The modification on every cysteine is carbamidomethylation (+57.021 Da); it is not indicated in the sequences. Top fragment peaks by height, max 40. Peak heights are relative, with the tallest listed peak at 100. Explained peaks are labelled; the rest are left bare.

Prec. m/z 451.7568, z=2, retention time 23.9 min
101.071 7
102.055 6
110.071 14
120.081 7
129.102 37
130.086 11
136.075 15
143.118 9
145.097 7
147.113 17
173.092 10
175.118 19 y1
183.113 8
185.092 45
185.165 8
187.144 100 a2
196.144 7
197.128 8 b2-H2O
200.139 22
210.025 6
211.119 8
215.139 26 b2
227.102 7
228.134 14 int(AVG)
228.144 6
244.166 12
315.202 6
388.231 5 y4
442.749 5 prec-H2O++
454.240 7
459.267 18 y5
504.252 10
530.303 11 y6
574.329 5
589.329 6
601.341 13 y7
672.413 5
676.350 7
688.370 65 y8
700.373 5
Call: TLSAAAVGGR
ID confidence: 99%
Modifications: none; Elemental formula: C37H67N13O13; Explained intensity: 47%; Cleavages seen: 6 of 9; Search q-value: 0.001; Measured neutral mass: 901.499 Da

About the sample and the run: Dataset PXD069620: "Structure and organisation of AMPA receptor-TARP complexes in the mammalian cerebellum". Organism: Sus scrofa domesticus. Recorded for this sample: material: cerebellar synaptosome AMPA receptor complexes; treatment: GluA4 nanobody (Nb74) pull-down. The proteins were cleaved with trypsin. Acquisition details: instrument Q Exactive Plus, fragmentation HCD.